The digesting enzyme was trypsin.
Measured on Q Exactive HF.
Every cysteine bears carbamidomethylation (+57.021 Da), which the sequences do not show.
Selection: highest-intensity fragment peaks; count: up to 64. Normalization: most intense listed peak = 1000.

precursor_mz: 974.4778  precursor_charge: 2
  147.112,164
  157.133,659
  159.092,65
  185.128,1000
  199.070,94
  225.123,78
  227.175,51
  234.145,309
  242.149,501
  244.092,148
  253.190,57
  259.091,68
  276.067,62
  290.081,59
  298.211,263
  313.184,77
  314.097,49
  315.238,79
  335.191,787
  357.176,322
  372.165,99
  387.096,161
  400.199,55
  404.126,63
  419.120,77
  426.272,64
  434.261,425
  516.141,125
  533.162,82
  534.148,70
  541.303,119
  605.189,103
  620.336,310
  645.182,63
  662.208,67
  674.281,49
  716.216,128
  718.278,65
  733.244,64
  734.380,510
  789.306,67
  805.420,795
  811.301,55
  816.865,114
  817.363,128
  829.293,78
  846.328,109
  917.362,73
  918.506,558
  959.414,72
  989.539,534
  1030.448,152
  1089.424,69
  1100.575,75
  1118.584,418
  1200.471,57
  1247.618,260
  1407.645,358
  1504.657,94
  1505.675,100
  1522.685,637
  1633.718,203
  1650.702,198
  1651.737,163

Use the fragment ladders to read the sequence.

The 2+ precursor ion, m/z 974.4778, has neutral mass 1946.941 Da.

Stepping through the y ions from the C-terminus, beginning from water plus a proton (19.018):
y1 147.112: +128.094 = K
y2 234.145: +87.033 = S
y3 335.191: +101.046 = T
y4 434.261: +99.070 = V
y5 620.336: +186.075 = W
y6 734.380: +114.044 = N
y7 805.420: +71.040 = A
y8 918.506: +113.086 = L/I
y9 989.539: +71.033 = A
y10 1118.584: +129.045 = E
y11 1247.618: +129.034 = E
y12 1407.645: +160.027 = C(+57.02)
y13 1522.685: +115.040 = D
MH+ - last y ion: 425.26 = an unread stretch

From a start of one proton (1.007), the b ions read from the N-terminal end:
b2 185.128: +184.121 = tentatively A + L/I, order unknown
b3 298.211: +113.083 = L/I
b4 426.272: +128.061 = Q
b5 541.303: +115.031 = D
b ion 959.414: +418.111 = an unread stretch
b ion 1030.448: +71.034 = A

Putting the steps together: [184.121]LQDCEEALANWVTSK. This is not a full sequence. I and L are not distinguished.

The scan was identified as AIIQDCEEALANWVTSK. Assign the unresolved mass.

Gap 184.121 -> AI (184.121)
The peptide's calculated mass is 1946.941 Da.

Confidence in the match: 99%
Identified fragments:
ion	m/z
y1	147.112
a2	157.133
immonium W	159.092
b2	185.128
int. II	227.175
y2	234.145
int. IQ	242.149
int. QD	244.092
int. EE	259.091
int. DC	276.067
int. CE	290.081
b3	298.211
y3	335.191
int. IQD	357.176
int. ANW	372.165
int. NWV	400.199
int. QDC	404.126
int. CEE	419.120
b4	426.272
y4	434.261
int. QDCE	533.162
int. DCEE	534.148
b5	541.303
y5	620.336
y6	734.380
y7	805.420
y14-H2O++	816.865
y14-NH3++	817.363
y8	918.506
b8	959.414
y9	989.539
b9	1030.448
y10-H2O	1100.575
y10	1118.584
y11	1247.618
y12	1407.645
y13-H2O	1504.657
y13	1522.685
y14-NH3	1633.718